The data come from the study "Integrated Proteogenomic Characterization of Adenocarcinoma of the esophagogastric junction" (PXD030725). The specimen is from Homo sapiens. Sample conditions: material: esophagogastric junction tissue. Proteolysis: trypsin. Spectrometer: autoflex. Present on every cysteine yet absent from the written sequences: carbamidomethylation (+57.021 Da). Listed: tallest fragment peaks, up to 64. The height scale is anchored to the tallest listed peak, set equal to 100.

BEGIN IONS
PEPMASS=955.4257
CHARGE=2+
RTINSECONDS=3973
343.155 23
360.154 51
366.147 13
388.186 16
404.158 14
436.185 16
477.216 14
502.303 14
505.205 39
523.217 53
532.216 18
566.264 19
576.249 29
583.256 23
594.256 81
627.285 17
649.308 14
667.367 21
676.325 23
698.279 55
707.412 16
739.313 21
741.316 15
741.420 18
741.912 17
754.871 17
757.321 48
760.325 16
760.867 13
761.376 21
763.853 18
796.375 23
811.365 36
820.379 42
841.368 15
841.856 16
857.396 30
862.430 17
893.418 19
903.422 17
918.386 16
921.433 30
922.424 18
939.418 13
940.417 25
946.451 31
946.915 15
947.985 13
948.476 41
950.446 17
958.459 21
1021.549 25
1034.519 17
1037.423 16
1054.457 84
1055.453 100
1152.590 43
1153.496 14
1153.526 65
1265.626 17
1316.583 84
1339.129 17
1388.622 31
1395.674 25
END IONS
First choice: EVMYAYVDQLDFCEK
Estimated confidence: 0.99
Formula: C85H124N18O28S2
Theoretical neutral mass: 1908.8274 Da
Error: +5.0 ppm
Share of listed intensity explained: 50%
Cleavages seen: 11 of 14
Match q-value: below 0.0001
Protein: Brefeldin A-inhibited guanine nucleotide-exchange protein 2 (ARFGEF2, Q9Y6D5)
Organism: Homo sapiens
Precursor neutral mass: 1908.837 Da
Annotated peaks:
360.154 b3
366.147 MYA internal
436.185 y3
505.205 b4-H2O
523.217 b4
566.264 a5
576.249 b5-H2O
583.256 y4
594.256 b5
698.279 y5
739.313 b6-H2O
757.321 b6
811.365 y6
841.368 y13++
939.418 y7
946.915 prec-NH3++
1037.423 y8-NH3
1054.457 y8
1055.453 y8 isotope
1153.526 y9
1316.583 y10
Probable second peptide in the scan: M(+15.99)QQQLDEYQELLDIK/2 at m/z 955.47, with b3 404.158, b4 532.216, b6 760.325, y8 1021.549, y10 1265.626